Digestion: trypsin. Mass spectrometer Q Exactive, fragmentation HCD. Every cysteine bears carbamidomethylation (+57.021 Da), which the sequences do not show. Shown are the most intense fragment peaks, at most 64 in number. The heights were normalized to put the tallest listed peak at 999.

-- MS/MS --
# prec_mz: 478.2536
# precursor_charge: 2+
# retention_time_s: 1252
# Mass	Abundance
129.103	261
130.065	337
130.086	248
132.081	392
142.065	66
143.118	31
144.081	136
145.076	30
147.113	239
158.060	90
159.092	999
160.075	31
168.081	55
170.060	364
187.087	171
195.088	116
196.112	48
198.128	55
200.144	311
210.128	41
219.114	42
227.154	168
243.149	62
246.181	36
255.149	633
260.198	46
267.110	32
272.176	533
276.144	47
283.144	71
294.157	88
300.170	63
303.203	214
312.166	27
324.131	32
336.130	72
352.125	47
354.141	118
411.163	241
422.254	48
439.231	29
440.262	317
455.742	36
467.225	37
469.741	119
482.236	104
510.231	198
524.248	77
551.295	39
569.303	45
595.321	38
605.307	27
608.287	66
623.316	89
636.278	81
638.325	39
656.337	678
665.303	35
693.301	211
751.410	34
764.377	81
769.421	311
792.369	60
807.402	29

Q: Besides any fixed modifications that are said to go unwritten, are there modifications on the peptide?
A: No modification to report.

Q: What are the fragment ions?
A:
147.113	y(1) +K
246.181	y(2) +V
303.203	y(3) +G
440.262	y(4) +H
569.303	y(5) +E
656.337	y(6) +S
769.421	y(7) +L
300.170	b(2) +WL
129.103	y(1)-H2O
130.086	y(1)-NH3
422.254	y(4)-H2O
551.295	y(5)-H2O
638.325	y(6)-H2O
751.410	y(7)-H2O
272.176	a(2)
469.741	prec-NH3²⁺
195.088	HG internal
267.110	EH internal
294.157	HGV internal
324.131	EHG internal
336.130	SEH-H2O internal
354.141	SEH internal
411.163	SEHG internal
467.225	LSEH internal
159.092	Imm-W

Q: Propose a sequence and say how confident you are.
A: WLSEHGVK
Confidence in the match: 0.99

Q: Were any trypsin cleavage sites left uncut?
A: No.

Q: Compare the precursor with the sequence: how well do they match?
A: Calculated m/z: 478.2534; error: +0.3 ppm.

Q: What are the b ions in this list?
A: b2.